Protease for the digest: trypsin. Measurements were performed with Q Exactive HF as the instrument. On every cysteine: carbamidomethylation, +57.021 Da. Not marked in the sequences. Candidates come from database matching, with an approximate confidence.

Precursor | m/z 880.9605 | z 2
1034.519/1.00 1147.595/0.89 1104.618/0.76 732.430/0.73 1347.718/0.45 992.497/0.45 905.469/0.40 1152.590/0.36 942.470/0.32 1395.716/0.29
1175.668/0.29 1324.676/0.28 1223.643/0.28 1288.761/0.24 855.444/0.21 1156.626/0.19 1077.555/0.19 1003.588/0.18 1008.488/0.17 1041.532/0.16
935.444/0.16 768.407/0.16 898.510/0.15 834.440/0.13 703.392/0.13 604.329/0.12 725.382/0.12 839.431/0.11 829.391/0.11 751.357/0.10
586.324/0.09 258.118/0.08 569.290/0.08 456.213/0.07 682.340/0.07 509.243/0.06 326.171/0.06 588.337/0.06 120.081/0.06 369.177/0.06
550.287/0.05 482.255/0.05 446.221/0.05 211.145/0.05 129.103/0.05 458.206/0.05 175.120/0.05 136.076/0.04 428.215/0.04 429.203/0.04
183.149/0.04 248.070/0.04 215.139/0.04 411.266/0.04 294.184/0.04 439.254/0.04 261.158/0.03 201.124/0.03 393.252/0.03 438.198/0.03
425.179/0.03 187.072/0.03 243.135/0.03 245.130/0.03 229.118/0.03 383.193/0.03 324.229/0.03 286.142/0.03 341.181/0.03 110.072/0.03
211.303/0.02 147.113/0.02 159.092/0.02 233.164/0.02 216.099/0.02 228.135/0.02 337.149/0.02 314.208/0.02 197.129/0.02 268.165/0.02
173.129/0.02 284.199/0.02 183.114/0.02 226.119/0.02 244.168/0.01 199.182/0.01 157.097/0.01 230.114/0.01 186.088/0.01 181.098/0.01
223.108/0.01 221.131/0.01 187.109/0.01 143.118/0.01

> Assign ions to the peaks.
y9 at 1034.519, y10 at 1147.595, y12 at 1347.718, y8 at 905.469, y7 at 834.440, y6 at 703.392, y5 at 604.329, y5-H2O at 586.324, y9-NH3 2+ at 509.243, a2 at 129.103, y1 at 147.113, b3 at 228.135, int SLI at 314.208, b2 at 157.097, int GAG at 186.088

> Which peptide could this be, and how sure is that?
VGAGESLIEAMVEQSLK, probability 0.99

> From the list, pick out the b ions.
b2 and b3.

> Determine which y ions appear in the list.
y1, y5, y6, y7, y8, y9, y10 and y12.

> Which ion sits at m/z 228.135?
The peak at m/z 228.135 belongs to b3, i.e. the first 3 residues (VGA), charge 1+.

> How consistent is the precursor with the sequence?
Calculation gives m/z 880.9586, hence an error of +2.2 ppm.